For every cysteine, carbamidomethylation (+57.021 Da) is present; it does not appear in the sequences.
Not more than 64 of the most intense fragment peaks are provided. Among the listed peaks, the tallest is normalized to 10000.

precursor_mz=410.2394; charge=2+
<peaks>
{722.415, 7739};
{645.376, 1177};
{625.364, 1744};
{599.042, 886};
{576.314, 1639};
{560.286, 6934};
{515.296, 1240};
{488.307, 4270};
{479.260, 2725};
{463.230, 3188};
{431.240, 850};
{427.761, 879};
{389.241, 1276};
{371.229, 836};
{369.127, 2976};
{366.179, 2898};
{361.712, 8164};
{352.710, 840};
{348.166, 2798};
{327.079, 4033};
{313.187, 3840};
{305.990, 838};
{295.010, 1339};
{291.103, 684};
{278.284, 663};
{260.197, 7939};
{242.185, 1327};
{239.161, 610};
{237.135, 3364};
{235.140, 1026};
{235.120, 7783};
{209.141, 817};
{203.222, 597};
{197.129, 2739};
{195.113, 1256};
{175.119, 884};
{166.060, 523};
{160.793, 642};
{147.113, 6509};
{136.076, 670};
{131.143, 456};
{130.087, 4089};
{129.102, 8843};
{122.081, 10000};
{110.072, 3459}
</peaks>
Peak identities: 147.11: y1 +K, 260.20: y2 +L, 389.24: y3 +E, 488.31: y4 +V, 625.36: y5 +H, 313.19: y5^2, 722.42: y6 +P, 361.71: y6^2, 195.11: b2 +PP, 431.24: b4 +HV, 560.29: b5 +E, 129.10: y1-H2O, 130.09: y1-NH3, 242.19: y2-H2O, 371.23: y3-H2O, 352.71: y6-H2O^2, 209.14: int HV-CO, 235.12: int PH, 237.14: int HV, 348.17: int HVE-H2O, 366.18: int HVE, 463.23: int PHVE, 479.26: int HVEL, 576.31: int PHVEL, 110.07: H immonium
Candidates, best first:
1. PPHVELK (0.99)
PTMs: none
Chemical formula: C38H62N10O10
Monoisotopic mass: 818.4650 Da
Protein's organism: Homo sapiens
Precursor neutral mass: 818.464 Da
Residues the ladder does not order: none

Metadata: Sample origin: Homo sapiens. Protease: trypsin. How were the ions fragmented? By HCD.